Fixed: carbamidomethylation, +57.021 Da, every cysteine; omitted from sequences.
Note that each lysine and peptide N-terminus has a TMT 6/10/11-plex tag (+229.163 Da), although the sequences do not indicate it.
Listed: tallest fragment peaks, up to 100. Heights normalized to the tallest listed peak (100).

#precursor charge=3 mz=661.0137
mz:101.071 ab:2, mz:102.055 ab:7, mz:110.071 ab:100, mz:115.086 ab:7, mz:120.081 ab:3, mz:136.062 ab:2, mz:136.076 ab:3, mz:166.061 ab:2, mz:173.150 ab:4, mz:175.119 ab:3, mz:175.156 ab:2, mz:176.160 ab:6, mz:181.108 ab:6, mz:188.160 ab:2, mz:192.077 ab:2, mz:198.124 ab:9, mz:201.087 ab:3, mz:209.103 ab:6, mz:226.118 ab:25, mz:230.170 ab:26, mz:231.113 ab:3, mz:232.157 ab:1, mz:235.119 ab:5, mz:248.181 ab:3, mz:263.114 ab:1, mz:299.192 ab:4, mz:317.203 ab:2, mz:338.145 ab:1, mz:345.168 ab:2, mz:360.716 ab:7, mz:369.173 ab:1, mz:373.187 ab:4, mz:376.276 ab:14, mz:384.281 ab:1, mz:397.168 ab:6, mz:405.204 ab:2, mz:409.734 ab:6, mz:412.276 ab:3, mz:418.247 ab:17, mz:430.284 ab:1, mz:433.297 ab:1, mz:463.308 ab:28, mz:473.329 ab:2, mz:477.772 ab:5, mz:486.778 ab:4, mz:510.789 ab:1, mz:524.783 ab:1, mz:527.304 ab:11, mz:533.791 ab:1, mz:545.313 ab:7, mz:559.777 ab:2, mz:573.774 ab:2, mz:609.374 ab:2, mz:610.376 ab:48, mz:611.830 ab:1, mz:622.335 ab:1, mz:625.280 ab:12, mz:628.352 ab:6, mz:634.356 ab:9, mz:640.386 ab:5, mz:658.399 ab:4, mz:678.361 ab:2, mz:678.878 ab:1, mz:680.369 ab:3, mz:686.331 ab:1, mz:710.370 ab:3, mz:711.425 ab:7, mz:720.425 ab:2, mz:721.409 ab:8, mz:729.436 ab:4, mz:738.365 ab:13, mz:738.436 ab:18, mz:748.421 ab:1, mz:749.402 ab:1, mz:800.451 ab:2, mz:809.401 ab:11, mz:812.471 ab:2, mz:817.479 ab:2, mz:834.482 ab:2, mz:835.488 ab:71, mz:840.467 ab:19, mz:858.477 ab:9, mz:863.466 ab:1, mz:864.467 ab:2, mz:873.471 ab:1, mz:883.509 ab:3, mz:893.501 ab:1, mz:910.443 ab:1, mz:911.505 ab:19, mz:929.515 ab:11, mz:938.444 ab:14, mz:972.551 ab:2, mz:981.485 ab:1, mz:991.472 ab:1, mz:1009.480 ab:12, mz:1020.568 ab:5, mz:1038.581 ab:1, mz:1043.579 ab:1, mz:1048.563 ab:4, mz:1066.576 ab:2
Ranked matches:
1. S[Phospho]LDIAEAHPQFSK | firm
PTMs: phosphorylation on S1 | Chemical formula: C80[13C]8H140N19[15N]2O28P | Calculated monoisotopic mass: 1980.0123 Da | Error: +3.5 ppm | Cleavages seen: 11 of 12 | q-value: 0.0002 | Observed mass: 1980.019 Da
Annotation: 101.071 -> Q immonium, 102.055 -> E immonium, 110.071 -> H immonium, 120.081 -> F immonium, 181.108 -> AH-CO internal, 198.124 -> PQ-CO internal, 201.087 -> AE internal, 209.103 -> AH internal, 226.118 -> PQ internal, 230.170 -> tag ion, 232.157 -> y2++, 235.119 -> HP internal, 338.145 -> EAH internal, 360.716 -> y4-H2O++, 369.173 -> a1, 373.187 -> PQF internal, 376.276 -> y1, 397.168 -> b1, 409.734 -> y5-NH3++, 412.276 -> b2-H3PO4, 418.247 -> y5++, 463.308 -> y2, 477.772 -> y6-H2O++, 486.778 -> y6++, 524.783 -> b8-H3PO4++, 527.304 -> b3-H3PO4, 573.774 -> b8++, 610.376 -> y3, 622.335 -> y9++, 625.280 -> b3, 628.352 -> precursor-H3PO4+++, 640.386 -> b4-H3PO4, 678.878 -> y10++, 686.331 -> b10++, 710.370 -> a4, 711.425 -> b5-H3PO4, 720.425 -> y4-H2O, 721.409 -> y4-NH3, 738.365 -> b4, 738.436 -> y4, 809.401 -> b5, 817.479 -> y5-H2O, 835.488 -> y5, 840.467 -> b6-H3PO4, 910.443 -> a6, 911.505 -> b7-H3PO4, 938.444 -> b6, 972.551 -> y6, 981.485 -> a7, 991.472 -> b7-H2O, 1009.480 -> b7, 1043.579 -> y7, 1048.563 -> b8-H3PO4

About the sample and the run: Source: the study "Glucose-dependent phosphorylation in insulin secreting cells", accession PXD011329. Taxonomy: Rattus norvegicus. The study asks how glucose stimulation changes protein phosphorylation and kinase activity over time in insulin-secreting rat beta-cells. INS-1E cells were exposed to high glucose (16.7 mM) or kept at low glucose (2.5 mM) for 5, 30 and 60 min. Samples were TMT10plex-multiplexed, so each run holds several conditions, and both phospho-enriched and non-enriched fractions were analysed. Recorded for this sample: strain: INS-1E; material: cell lysate; medium: Krebs-Ringer bicarbonate HEPES buffer; extract: TiO2 phosphopeptide-enriched; multiplexed conditions: high glucose 16.7 mM and low glucose 2.5 mM at 5, 30 and 60 min. The proteins underwent trypsin digestion. Source instrument: LTQ Orbitrap Elite.